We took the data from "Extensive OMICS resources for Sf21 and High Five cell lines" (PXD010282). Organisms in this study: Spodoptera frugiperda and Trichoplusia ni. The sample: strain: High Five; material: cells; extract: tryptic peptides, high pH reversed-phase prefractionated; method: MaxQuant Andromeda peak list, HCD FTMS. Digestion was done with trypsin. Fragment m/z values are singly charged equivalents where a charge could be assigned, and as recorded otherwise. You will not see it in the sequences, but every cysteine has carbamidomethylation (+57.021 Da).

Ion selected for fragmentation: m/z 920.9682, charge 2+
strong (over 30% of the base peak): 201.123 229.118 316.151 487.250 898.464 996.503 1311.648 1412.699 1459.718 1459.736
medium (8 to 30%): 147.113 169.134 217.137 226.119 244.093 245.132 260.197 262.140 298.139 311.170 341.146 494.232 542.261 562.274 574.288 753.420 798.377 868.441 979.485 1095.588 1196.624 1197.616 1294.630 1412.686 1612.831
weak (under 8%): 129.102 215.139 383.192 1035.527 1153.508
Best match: VESITDTVQDHLNEIK
How sure: 99%
Mods: none
Formula: C78H129N21O30
Theoretical neutral mass: 1839.9214 Da
Mass error: +0.2 ppm
Matched intensity: 51%
Cleavages seen: 11 of 15
Organism: Trichoplusia ni
Fragment assignments:
m/z 129.102: y1-H2O+
m/z 147.113: y1+
m/z 201.123: a2+
m/z 215.139: int(IT)
m/z 229.118: b2+
m/z 244.093: int(QD)
m/z 260.197: y2+
m/z 298.139: b3-H2O+
m/z 316.151: b3+
m/z 494.232: int(QDHL)
m/z 753.420: y6+
m/z 868.441: y7+
m/z 979.485: y8-NH3+
m/z 996.503: y8+
m/z 1095.588: y9+
m/z 1196.624: y10+
m/z 1294.630: y11-NH3+
m/z 1311.648: y11+
m/z 1412.699: y12+
m/z 1612.831: y14+